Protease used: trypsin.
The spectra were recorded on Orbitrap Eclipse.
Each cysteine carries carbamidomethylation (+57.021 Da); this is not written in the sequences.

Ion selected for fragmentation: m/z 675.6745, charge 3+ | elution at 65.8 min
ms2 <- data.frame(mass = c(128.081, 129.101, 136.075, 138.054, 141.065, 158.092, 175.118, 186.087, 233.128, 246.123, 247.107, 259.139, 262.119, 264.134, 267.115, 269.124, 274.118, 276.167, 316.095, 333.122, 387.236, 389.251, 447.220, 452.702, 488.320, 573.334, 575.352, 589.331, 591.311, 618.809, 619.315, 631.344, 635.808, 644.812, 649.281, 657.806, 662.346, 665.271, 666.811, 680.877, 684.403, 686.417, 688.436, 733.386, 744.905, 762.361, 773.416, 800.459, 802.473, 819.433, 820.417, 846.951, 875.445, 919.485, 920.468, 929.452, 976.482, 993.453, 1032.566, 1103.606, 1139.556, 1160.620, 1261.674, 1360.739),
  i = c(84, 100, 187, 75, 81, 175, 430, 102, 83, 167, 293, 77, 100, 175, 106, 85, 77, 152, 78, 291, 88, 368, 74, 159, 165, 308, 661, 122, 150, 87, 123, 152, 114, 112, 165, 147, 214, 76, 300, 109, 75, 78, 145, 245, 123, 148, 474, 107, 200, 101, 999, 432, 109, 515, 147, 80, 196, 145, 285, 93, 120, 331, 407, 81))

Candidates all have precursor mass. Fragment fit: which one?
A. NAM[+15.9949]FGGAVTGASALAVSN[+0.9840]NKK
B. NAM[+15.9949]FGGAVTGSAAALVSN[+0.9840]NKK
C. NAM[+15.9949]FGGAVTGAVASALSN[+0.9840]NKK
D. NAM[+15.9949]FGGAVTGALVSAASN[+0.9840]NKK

Result: D, NAM[+15.9949]FGGAVTGALVSAASN[+0.9840]NKK. How many b and y ions match? 17 for A, 15 for B, 17 for C and 21 for D.

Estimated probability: 95%
Runners-up: NAM[+15.9949]FGGAVTGALVSAASNN[+0.9840]KK [5%]
Peak labels for the leading candidate:
389.251 y_3
591.311 y_5
662.346 y_6
733.386 y_7
820.417 y_8
919.485 y_9
1032.566 y_10
1103.606 y_11
1160.620 y_12
1261.674 y_13
631.344 y_13 2+
1360.739 y_14
680.877 y_14 2+
744.905 y_16 2+
773.416 y_17 2+
846.951 y_18 2+
920.468 y_19 2+
186.087 b_2
333.122 b_3
665.271 b_7
993.453 b_11
129.101 y_1-H2O
269.124 b_3-CH4SO
316.095 b_3-NH3
929.452 b_11-CH4SO
158.092 a_2
262.119 internal-FGG